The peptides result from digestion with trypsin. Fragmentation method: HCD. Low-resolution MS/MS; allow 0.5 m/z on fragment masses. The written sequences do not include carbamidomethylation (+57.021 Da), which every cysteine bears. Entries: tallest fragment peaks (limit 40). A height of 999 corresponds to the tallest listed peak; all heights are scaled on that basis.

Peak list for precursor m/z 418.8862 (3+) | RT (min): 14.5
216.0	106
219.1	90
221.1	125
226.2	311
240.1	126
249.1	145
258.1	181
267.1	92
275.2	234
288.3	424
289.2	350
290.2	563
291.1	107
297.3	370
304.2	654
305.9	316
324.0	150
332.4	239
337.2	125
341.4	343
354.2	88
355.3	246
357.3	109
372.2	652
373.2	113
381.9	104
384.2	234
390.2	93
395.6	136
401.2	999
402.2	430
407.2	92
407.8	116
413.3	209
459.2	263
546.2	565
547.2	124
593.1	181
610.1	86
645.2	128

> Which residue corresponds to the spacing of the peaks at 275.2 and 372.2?
Difference 97.0, in line with proline (P) (residue mass 97.1).

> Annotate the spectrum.
275.2: y2
372.2: y3
459.2: y4
546.2: y5
645.2: y6
258.1: b2
610.1: b5
305.9: b5 2+
354.2: y3-H2O
240.1: b2-H2O
373.2: y3 isotope
547.2: y5 isotope

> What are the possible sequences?
KEHTNVSSPQK, probability 99%

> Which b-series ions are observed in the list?
b2 and b5.